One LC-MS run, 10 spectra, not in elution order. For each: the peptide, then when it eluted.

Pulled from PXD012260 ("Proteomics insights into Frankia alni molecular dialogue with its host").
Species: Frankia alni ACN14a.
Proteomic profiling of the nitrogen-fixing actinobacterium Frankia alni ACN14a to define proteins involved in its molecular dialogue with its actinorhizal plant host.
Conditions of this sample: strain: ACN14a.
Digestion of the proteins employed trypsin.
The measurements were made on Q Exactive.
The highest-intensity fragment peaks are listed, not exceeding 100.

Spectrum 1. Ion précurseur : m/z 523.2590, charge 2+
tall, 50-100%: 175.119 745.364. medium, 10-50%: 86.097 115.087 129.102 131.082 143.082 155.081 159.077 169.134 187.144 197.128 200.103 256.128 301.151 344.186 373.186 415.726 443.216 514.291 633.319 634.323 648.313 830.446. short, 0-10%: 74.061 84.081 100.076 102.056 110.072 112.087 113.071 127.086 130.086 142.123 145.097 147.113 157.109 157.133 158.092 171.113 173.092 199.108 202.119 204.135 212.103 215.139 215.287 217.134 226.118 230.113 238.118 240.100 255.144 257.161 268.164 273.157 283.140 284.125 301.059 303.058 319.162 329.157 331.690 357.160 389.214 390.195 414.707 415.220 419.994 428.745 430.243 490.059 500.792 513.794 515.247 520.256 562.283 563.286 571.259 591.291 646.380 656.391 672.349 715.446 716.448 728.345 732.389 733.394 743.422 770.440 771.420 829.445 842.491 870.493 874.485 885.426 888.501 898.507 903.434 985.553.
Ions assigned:
- 175.119: y1
- 389.214: y3
- 520.256: y4
- 591.291: y5
- 648.313: y6
- 745.364: y7
- 373.186: y7^2
- 903.434: y9
- 143.082: b2
- 200.103: b3
- 301.151: b4
- 157.109: y1-18
- 158.092: y1-17
- 728.345: y7-17
- 414.707: y8-18^2
- 885.426: y9-18
- 443.216: y9-18^2
- 283.140: b4-18
- 115.087: a2
- 273.157: a4
- 212.103: int. AGT-18
- 226.118: int. PGA
- 230.113: int. AGT
- 238.118: int. GTP-18
- 256.128: int. GTP
- 357.160: int. PGAM
- 74.061: immonium T
- 112.087: immonium R-17
Ranked matches: {"AAGTPGAMVDR": "99%"}
Retention time: 21.3 min

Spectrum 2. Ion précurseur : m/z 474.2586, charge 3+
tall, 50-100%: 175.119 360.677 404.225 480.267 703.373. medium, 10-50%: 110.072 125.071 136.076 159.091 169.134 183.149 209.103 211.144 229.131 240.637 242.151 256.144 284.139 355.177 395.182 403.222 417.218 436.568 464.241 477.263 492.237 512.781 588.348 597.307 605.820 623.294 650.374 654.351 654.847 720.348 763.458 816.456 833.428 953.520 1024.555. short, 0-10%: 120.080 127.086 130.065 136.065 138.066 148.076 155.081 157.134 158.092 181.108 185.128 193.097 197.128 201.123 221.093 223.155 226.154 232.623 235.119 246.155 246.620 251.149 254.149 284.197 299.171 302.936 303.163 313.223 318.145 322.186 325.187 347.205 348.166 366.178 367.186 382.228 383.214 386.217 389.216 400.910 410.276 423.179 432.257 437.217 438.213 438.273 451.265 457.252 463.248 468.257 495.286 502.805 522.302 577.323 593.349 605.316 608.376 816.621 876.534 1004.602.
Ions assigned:
- 175.119: y1
- 246.155: y2
- 347.205: y3
- 404.225: y4
- 588.348: y6
- 703.373: y7
- 816.456: y8
- 953.520: y9
- 477.263: y9^2
- 1024.555: y10
- 512.781: y10^2
- 605.820: y11^2
- 654.351: y12^2
- 436.568: y12^3
- 211.144: b2
- 468.257: b4
- 605.316: b5
- 303.163: b5^2
- 833.428: b7
- 417.218: b7^2
- 158.092: y1-17
- 229.131: y2-17
- 386.217: y4-18
- 457.252: y5-18
- 597.307: y11-17^2
- 183.149: a2
- 577.323: a5
- 157.134: int. IA-28
- 181.108: int. AH-28
- 185.128: int. IA
- 209.103: int. AH
- 223.155: int. HL-28
- 242.151: int. IAG
- 251.149: int. HL
- 256.144: int. PW-28
- 284.139: int. PW
- 322.186: int. AHL
- 355.177: int. PWA
- 366.178: int. HLD
- 395.182: int. WAH
- 437.217: int. AHLD
- 492.237: int. PWAH
- 720.348: int. PWAHLD
- 110.072: immonium H
- 159.091: immonium W
- 654.847: y12^2 isotope
Ranked matches: {"LPWAHLDIAGTAR": "90%"}
Probable co-eluting peptide: YGPVGAILGLPHAR/3 at m/z 474.27, with b2 221.093, b3 318.145, y3 383.214, y4 480.267, y5 593.349, y6 650.374, y7 763.458, y10 1004.602
Retention time: 47.5 min

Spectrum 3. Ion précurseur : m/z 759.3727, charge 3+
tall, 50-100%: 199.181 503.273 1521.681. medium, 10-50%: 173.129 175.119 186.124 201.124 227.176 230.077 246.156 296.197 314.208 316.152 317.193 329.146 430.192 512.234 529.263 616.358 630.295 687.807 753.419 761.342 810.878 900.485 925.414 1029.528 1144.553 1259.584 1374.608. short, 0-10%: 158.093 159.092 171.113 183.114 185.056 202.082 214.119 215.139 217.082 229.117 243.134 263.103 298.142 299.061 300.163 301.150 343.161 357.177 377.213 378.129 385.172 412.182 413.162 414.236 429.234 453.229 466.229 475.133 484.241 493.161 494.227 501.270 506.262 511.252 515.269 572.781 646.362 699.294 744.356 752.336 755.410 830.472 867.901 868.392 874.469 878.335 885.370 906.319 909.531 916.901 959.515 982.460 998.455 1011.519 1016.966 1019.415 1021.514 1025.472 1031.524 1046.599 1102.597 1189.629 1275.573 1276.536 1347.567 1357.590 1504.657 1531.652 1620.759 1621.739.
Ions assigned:
- 175.119: y1
- 246.156: y2
- 317.193: y3
- 503.273: y4
- 616.358: y5
- 753.419: y6
- 377.213: y6^2
- 900.485: y7
- 1029.528: y8
- 515.269: y8^2
- 1144.553: y9
- 572.781: y9^2
- 1259.584: y10
- 630.295: y10^2
- 1374.608: y11
- 687.807: y11^2
- 1521.681: y12
- 761.342: y12^2
- 1620.759: y13
- 810.878: y13^2
- 867.901: y14^2
- 925.414: y15^2
- 1025.472: y17^2
- 227.176: b2
- 314.208: b3
- 158.093: y1-17
- 1011.519: y8-18
- 506.262: y8-18^2
- 1357.590: y11-17
- 1504.657: y12-17
- 752.336: y12-18^2
- 916.901: y15-17^2
- 1016.966: y17-17^2
- 296.197: b3-18
- 199.181: a2
- 173.129: int. LS-28
- 183.114: int. LS-18
- 186.124: int. NV-28
- 201.124: int. LS
- 202.082: int. DN-28
- 214.119: int. NV
- 229.117: int. LD
- 230.077: int. DN
- 263.103: int. FD
- 298.142: int. SLD-18
- 316.152: int. SLD
- 329.146: int. DNV
- 343.161: int. LDN
- 378.129: int. FDD
- 429.234: int. LSLD
- 430.192: int. SLDN
- 475.133: int. DDDE
- 493.161: int. FDDD
- 159.092: immonium W
Ranked matches: {"LLSLDNVFDDDEFHLWAAR": "99%"}
Retention time: 59.5 min

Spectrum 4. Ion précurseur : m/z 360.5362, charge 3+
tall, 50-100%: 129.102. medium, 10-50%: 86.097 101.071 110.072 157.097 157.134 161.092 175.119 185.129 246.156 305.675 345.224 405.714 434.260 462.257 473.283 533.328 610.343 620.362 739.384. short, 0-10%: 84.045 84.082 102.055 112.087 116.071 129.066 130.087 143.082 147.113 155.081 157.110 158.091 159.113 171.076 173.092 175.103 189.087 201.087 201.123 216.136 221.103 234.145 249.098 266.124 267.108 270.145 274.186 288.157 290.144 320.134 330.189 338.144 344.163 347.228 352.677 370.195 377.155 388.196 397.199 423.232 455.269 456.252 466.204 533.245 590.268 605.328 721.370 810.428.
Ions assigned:
- 175.119: y1
- 274.186: y2
- 345.224: y3
- 473.283: y4
- 610.343: y5
- 305.675: y5^2
- 739.384: y6
- 370.195: y6^2
- 810.428: y7
- 405.714: y7^2
- 462.257: y8^2
- 157.097: b2
- 158.091: y1-17
- 455.269: y4-18
- 456.252: y4-17
- 721.370: y6-18
- 397.199: y7-17^2
- 129.102: a2
- 157.134: int. LA-28
- 173.092: int. AE-28
- 185.129: int. LA
- 201.087: int. AE
- 249.098: int. EH-18
- 266.124: int. HQ
- 267.108: int. EH
- 320.134: int. AEH-18
- 338.144: int. AEH
- 466.204: int. AEHQ
- 84.045: immonium E-18
- 86.097: immonium L/I
- 101.071: immonium Q
- 102.055: immonium E
- 110.072: immonium H
- 112.087: immonium R-17
Ranked matches: {"GVLAEHQAVR": "99%"}
Retention time: 16.0 min

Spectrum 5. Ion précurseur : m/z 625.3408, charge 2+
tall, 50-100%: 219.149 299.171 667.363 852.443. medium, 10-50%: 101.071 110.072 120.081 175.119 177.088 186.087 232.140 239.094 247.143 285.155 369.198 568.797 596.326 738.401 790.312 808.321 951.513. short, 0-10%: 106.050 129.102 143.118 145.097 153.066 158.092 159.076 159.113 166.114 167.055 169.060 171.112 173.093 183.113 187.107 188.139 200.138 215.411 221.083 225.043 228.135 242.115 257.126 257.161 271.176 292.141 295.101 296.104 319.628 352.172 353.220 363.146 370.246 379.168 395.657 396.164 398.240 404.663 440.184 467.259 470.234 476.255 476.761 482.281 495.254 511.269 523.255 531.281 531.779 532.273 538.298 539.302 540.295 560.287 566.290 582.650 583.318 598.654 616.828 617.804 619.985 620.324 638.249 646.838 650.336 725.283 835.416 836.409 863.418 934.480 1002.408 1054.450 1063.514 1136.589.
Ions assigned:
- 175.119: y1
- 232.140: y2
- 369.198: y3
- 482.281: y4
- 539.302: y5
- 596.326: y6
- 667.363: y7
- 738.401: y8
- 852.443: y9
- 951.513: y10
- 476.255: y10^2
- 540.295: y11^2
- 1136.589: y12
- 568.797: y12^2
- 171.112: b2
- 299.171: b3
- 398.240: b4
- 583.318: b6
- 158.092: y1-17
- 352.172: y3-17
- 650.336: y7-17
- 835.416: y9-17
- 934.480: y10-17
- 531.779: y11-17^2
- 560.287: y12-17^2
- 495.254: b5-17
- 566.290: b6-17
- 143.118: a2
- 271.176: a3
- 370.246: a4
- 616.828: p-17^2
- 186.087: int. GQ
- 200.138: int. QV-28
- 228.135: int. QV
- 257.126: int. NAA
- 285.155: int. GQV
- 101.071: immonium Q
- 110.072: immonium H
- 476.761: y10^2 isotope
Ranked matches: {"IGQVNAAGGIHGR": "99%"}
Retention time: 18.1 min

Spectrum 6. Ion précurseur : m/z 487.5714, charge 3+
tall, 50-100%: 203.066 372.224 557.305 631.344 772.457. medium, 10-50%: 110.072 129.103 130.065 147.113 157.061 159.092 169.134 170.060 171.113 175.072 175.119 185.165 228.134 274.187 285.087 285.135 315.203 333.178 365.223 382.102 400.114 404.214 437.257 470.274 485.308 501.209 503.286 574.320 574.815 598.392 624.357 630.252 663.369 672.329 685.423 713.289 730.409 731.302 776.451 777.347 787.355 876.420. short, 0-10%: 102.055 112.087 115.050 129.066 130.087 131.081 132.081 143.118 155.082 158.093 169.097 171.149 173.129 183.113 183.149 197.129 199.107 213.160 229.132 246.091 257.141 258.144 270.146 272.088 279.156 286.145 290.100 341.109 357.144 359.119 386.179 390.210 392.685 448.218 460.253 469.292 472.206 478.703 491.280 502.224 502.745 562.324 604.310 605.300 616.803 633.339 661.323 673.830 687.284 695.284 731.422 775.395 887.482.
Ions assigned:
- 147.113: y1
- 333.178: y3
- 404.214: y4
- 503.286: y5
- 574.320: y6
- 631.344: y7
- 730.409: y8
- 285.135: b2
- 386.179: b3
- 501.209: b4
- 630.252: b5
- 731.302: b6
- 129.103: y1-18
- 130.087: y1-17
- 258.144: y2-18
- 713.289: b6-18
- 357.144: b6-18^2
- 257.141: a2
- 228.134: int. VGA
- 102.055: immonium E
- 110.072: immonium H
Ranked matches: {"HFTDETVGAVAGEK": "99%"}
Probable co-eluting peptide: SDSSLLGPAK/2 at m/z 487.76, with b2 203.066, b3 290.100, y3 315.203, y4 372.224, y5 485.308, y6 598.392, y7 685.423, y8 772.457, y9 887.482
Retention time: 27.4 min

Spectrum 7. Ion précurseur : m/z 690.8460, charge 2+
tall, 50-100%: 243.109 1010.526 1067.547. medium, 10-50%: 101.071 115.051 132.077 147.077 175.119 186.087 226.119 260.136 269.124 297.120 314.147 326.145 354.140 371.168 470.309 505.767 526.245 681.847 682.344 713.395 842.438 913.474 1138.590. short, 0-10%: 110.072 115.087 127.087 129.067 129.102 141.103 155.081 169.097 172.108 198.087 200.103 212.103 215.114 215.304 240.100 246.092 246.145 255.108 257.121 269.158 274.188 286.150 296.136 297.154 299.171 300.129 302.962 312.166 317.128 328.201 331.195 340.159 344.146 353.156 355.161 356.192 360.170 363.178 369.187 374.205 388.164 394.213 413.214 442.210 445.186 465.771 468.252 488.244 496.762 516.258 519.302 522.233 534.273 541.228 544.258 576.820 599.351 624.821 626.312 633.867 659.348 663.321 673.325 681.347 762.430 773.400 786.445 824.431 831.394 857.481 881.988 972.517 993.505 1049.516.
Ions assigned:
- 175.119: y1
- 274.188: y2
- 470.309: y4
- 599.351: y5
- 713.395: y6
- 842.438: y7
- 913.474: y8
- 1010.526: y9
- 505.767: y9^2
- 1067.547: y10
- 534.273: y10^2
- 1138.590: y11
- 115.051: b2
- 243.109: b3
- 314.147: b4
- 371.168: b5
- 824.431: y7-18
- 993.505: y9-17
- 496.762: y9-18^2
- 624.821: y12-18^2
- 296.136: b4-18
- 297.120: b4-17
- 353.156: b5-18
- 354.140: b5-17
- 522.233: b7-17
- 215.114: a3
- 286.150: a4
- 681.847: p-18^2
- 127.087: int. GP-28
- 129.067: int. AG
- 141.103: int. PA-28
- 155.081: int. GP
- 169.097: int. PA
- 172.108: int. QA-28
- 186.087: int. GQ
- 200.103: int. QA
- 226.119: int. AGP
- 297.154: int. AGPA
- 355.161: int. GPAE
- 541.228: int. PAENE
- 101.071: immonium Q
- 682.344: p-18^2 isotope
Ranked matches: {"GGQAGPAENEPVVR": "99%"}
Retention time: 21.8 min

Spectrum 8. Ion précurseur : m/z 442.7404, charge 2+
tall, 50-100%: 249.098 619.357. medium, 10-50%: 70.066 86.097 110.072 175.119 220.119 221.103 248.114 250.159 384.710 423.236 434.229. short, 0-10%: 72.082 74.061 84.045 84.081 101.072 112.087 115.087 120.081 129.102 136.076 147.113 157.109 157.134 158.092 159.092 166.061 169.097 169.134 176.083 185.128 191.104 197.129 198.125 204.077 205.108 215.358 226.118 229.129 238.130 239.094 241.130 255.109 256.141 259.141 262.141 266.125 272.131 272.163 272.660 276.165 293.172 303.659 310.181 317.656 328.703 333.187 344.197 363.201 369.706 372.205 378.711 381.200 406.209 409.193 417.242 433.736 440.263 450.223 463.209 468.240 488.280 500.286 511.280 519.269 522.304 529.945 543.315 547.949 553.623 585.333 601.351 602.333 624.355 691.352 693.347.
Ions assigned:
- 175.119: y1
- 276.165: y2
- 423.236: y3
- 522.304: y4
- 619.357: y5
- 310.181: y5^2
- 378.711: y6^2
- 266.125: b2
- 157.109: y1-18
- 158.092: y1-17
- 259.141: y2-17
- 406.209: y3-17
- 601.351: y5-18
- 602.333: y5-17
- 369.706: y6-18^2
- 248.114: b2-18
- 249.098: b2-17
- 101.072: a1
- 238.130: a2
- 433.736: p-18^2
- 434.229: p-17^2
- 169.134: int. PV-28
- 197.129: int. PV
- 344.197: int. PVF
- 70.066: immonium P
- 72.082: immonium V
- 74.061: immonium T
- 84.045: immonium Q-17
- 110.072: immonium H
- 112.087: immonium R-17
- 120.081: immonium F
Ranked matches: {"QHPVFTR": "99%"}
Retention time: 14.2 min

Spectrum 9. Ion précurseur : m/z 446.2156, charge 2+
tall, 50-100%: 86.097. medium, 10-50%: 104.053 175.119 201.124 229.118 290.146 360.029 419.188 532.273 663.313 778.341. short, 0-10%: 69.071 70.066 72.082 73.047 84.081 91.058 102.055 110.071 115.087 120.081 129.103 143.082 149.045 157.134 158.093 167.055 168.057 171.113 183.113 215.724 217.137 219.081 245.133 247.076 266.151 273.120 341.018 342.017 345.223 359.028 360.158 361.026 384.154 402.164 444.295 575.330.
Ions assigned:
- 175.119: y1
- 290.146: y2
- 419.188: y3
- 532.273: y4
- 663.313: y5
- 778.341: y6
- 229.118: b2
- 360.158: b3
- 158.093: y1-17
- 273.120: y2-17
- 402.164: y3-17
- 201.124: a2
- 217.137: int. MI-28
- 219.081: int. DM-28
- 245.133: int. MI
- 247.076: int. DM
- 86.097: immonium L/I
- 102.055: immonium E
- 104.053: immonium M
Ranked matches: {"IDMIEDR": "99%"}
Retention time: 30.1 min

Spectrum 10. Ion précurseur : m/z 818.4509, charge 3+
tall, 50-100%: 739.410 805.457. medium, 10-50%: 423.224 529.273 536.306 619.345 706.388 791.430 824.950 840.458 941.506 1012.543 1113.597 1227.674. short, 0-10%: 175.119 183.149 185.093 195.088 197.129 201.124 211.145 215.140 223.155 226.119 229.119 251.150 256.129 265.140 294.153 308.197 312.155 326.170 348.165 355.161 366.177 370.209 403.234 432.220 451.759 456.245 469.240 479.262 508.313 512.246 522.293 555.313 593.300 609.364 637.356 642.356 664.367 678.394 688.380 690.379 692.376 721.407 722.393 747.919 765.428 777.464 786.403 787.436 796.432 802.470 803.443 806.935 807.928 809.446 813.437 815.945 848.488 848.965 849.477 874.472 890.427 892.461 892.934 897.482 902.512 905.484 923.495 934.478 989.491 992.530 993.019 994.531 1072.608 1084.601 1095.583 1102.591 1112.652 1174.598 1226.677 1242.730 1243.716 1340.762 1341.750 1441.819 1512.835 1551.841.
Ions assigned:
- 175.119: y1
- 432.220: y4
- 529.273: y5
- 265.140: y5^2
- 642.356: y6
- 739.410: y7
- 370.209: y7^2
- 840.458: y8
- 941.506: y9
- 1012.543: y10
- 1113.597: y11
- 1226.677: y12
- 1551.841: y15
- 824.950: y16^2
- 251.150: b2
- 366.177: b3
- 479.262: b4
- 593.300: b6
- 706.388: b7
- 805.457: b8
- 403.234: b8^2
- 902.512: b9
- 451.759: b9^2
- 1112.652: b11
- 1227.674: b12
- 1340.762: b13
- 721.407: b14^2
- 1512.835: b15
- 512.246: y5-17
- 923.495: y9-18
- 994.531: y10-18
- 1095.583: y11-18
- 815.945: y16-18^2
- 348.165: b3-18
- 688.380: b7-18
- 747.919: b15-18^2
- 848.965: b17-18^2
- 223.155: a2
- 678.394: a7
- 777.464: a8
- 183.149: int. PL-28
- 197.129: int. VP
- 201.124: int. LD-28
- 211.145: int. PL
- 215.140: int. LT
- 226.119: int. PGA
- 229.119: int. LD
- 308.197: int. PPL
- 326.170: int. PLD
- 355.161: int. PGAE
- 423.224: int. PPLD
- 536.306: int. PPLDL
- 637.356: int. PPLDLT
Ranked matches: {"HLDLGGIVPPLDLTATTPIPGAER": "99%"}
Retention time: 57.4 min